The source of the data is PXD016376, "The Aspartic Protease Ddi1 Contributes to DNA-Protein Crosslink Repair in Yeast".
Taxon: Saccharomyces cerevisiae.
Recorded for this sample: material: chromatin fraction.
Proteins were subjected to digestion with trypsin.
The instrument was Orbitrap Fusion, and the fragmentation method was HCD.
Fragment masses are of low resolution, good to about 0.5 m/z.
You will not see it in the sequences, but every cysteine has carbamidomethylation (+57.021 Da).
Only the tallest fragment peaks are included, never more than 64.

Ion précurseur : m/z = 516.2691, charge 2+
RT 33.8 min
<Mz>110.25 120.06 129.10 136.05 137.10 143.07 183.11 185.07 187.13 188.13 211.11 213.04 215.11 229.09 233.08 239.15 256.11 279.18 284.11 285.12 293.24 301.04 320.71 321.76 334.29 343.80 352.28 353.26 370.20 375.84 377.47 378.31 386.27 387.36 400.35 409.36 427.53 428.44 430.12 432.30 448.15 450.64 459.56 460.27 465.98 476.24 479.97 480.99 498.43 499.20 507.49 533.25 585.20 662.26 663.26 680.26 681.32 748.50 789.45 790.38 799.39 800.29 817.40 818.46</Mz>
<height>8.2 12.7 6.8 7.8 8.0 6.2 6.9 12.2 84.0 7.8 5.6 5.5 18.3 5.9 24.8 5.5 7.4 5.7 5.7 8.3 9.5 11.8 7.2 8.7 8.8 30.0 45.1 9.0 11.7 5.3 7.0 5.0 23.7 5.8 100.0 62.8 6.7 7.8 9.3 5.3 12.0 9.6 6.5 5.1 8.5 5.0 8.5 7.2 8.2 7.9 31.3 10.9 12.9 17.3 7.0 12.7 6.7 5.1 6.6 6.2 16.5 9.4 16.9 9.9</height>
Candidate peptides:
* TIHFYHTL: 0.99
Intensity explained: 60%
Backbone bonds with an ion: 6 of 7
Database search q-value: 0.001
Protein match: ATP-dependent 6-phosphofructokinase subunit alpha (PFK1, P16861)
Residues: 26-33
Protein's organism: Saccharomyces cerevisiae
Observed mass: 1030.524 Da
Residues whose order the peaks leave open: T7-L8
Fragment assignments: imm(F) (120.06), imm(Y) (136.05), a2 (187.13), b2 (215.11), y2 (233.08), b3 (352.28), b3 isotope (353.26), y3 (370.20), b6 2+ or y6-H2O 2+ (400.35), y6 2+ (409.36), y7 2+ (465.98), b4 (499.20), p-H2O 2+ (507.49), y4 (533.25), b5 (662.26), b5 isotope (663.26), y5 (680.26), y5 isotope (681.32), b6 (799.39), b6 isotope (800.29), y6 (817.40), y6 isotope (818.46)